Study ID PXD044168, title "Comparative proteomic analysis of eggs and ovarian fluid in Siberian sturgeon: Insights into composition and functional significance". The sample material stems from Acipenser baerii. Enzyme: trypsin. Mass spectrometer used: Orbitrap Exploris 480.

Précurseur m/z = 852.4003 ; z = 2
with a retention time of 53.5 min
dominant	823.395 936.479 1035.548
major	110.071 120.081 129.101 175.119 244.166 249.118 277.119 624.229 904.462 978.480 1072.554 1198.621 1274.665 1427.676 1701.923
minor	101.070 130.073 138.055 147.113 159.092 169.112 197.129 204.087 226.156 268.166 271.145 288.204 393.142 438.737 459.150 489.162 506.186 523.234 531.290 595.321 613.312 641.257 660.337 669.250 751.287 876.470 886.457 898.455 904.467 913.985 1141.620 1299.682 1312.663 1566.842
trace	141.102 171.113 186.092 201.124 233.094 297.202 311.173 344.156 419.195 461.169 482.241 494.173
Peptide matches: {"FEDNYVIYENEIR": "99%"}
PTMs: none | Chemical formula: C77H110N18O26 | Monoisotopic mass: 1702.7839 Da | Precursor error: +1.3 ppm | Measured neutral mass: 1702.786 Da
Assigned peaks: 936.479 is y7 | 1035.548 is y8 | 823.395 is y6 | 120.081 is Imm-F | 1427.676 is y11 | 1198.621 is y9 | 175.119 is y1 | 277.119 is b2 | 1312.663 is y10 | 660.337 is y5 | 393.142 is internal DNY | 669.250 is b5 | 531.290 is y4 | 288.204 is y2 | 641.257 is a5 | 489.162 is b4-17 | 751.287 is b6-17 | 506.186 is b4